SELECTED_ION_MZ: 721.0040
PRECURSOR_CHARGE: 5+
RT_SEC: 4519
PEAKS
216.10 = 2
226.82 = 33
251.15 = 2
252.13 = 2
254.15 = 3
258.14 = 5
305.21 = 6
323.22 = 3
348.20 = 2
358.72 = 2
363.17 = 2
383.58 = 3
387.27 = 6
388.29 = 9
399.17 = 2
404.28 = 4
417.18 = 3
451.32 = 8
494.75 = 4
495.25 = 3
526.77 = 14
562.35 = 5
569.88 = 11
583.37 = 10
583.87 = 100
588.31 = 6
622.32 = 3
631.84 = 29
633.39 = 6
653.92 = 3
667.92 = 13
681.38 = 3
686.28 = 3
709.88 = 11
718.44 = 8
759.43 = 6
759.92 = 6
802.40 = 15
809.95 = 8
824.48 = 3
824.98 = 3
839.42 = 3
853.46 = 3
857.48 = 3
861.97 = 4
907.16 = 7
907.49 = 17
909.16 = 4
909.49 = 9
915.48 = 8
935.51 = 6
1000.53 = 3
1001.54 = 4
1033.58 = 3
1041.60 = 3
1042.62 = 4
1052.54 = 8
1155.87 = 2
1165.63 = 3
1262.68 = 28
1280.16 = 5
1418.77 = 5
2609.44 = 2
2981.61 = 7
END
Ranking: {"[TMTpro]-VTGATK[TMTpro]PATM[Oxidation]ETGLTVGVPLHINEGDVLR": "99%"}
Mods: a TMTpro tag on the N-terminus, a TMTpro tag on K6 and oxidation on M10
Elemental formula: C145[13C]14H268N38[15N]4O49S
Calculated monoisotopic mass: 3599.9842 Da
Precursor mass error: -0.2 ppm
Bonds covered: 17 of 28
Source protein: Elongation factor P (efp, Q6MKB4)
Observed mass: 3599.984 Da
Ion assignments:
- 251.15: internal LH
- 254.15: internal GVP
- 258.14: internal TVG
- 305.21: tag ion
- 348.20: internal PLH
- 387.27: y3+
- 404.28: b1+
- 417.18: internal PATM[Oxidation]
- 526.77: y9++
- 562.35: b3+
- 583.87: b6++
- 631.84: y11++
- 633.39: b4+
- 667.92: b8++
- 681.38: y12++
- 709.88: y13++
- 718.44: b9++
- 759.43: y14++
- 759.92: y14++ isotope
- 802.40: y7+
- 809.95: y15++
- 857.48: y16-H2O++
- 915.48: y8+
- 935.51: b13++
- 1001.54: y19-NH3++
- 1033.58: b15-H2O++
- 1052.54: y9+
- 1165.63: y10+
- 1262.68: y11+
- 1418.77: y13+

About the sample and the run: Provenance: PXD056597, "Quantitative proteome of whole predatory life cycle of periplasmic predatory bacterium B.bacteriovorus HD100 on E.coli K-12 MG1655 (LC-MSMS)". Organism of origin: Bdellovibrio bacteriovorus HD100. Conditions of this sample: strain: HD100 and K-12 MG1655; material: cell pellet; genotype: wild type; medium: Ca/HEPES buffer. Enzyme used for proteolysis: trypsin. Data acquired on Orbitrap Fusion Lumos.